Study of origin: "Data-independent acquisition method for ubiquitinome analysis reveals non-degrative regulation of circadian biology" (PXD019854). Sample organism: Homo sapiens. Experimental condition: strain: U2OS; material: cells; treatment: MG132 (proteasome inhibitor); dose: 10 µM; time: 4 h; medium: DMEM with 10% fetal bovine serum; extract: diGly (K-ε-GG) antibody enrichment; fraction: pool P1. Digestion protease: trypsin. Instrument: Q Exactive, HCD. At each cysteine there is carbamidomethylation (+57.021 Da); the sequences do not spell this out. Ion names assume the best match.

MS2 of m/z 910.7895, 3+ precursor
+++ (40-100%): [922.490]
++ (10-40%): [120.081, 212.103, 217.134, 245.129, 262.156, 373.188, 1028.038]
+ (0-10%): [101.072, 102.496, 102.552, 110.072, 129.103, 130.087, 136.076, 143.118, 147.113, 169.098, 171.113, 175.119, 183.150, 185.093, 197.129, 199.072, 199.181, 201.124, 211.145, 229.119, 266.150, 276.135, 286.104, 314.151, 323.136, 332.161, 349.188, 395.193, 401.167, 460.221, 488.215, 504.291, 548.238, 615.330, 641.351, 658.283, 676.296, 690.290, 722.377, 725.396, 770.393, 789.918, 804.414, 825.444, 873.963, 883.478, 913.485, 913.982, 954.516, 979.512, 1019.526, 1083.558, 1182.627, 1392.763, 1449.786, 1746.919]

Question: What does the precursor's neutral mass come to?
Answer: Take the m/z, subtract 1.00728, multiply what remains by 3, and you get 2729.347 Da.

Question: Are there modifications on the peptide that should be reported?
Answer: Yes, it has a diglycine remnant of ubiquitin on K23.

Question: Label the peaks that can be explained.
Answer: 101.07 (immonium Q), 110.07 (immonium H), 120.08 (immonium F), 169.10 (int(PA)), 175.12 (y1+), 183.15 (int(PI-CO)), 185.09 (int(SP)), 199.07 (b2-H2O+), 201.12 (int(VE-CO)), 211.15 (int(PI)), 212.10 (int(PN)), 217.13 (int(PF-CO)), 229.12 (int(VE)), 245.13 (int(PF)), 266.15 (int(PPA)), 276.14 (int(FQ)), 286.10 (b3-H2O+), 314.15 (int(SPF-H2O)), 332.16 (int(SPF)), 373.19 (int(PFQ)), 395.19 (int(PPAE)), 401.17 (b4+), 460.22 (int(SPFQ)), 504.29 (y3+), 548.24 (b5+), 641.35 (y4+), 658.28 (b6-H2O+), 676.30 (b6+), 725.40 (y12++), 770.39 (y5+), 789.92 (y13++), 825.44 (y14++), 873.96 (y15++), 883.48 (y6+), 913.49 (y16-H2O++), 913.98 (y16-NH3++), 922.49 (y16++), 954.52 (y7+), 979.51 (y17++), 1019.53 (y18-NH3++), 1028.04 (y18++), 1083.56 (y8+), 1182.63 (y9+), 1392.76 (y11+), 1449.79 (y12+), 1746.92 (y15+)

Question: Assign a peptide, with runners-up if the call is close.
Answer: {"DTSPFQPNPPAEGPIVEALEHSK[+114.0429]R": "99%"}

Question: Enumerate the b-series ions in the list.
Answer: b4, b5 and b6.

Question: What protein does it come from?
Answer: Isoform 3 of E3 SUMO-protein ligase ZNF451 (ZNF451, Q9Y4E5-4), residues 334 to 357.

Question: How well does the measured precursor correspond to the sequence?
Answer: The m/z calculates to 910.7876, so the error is +2.1 ppm.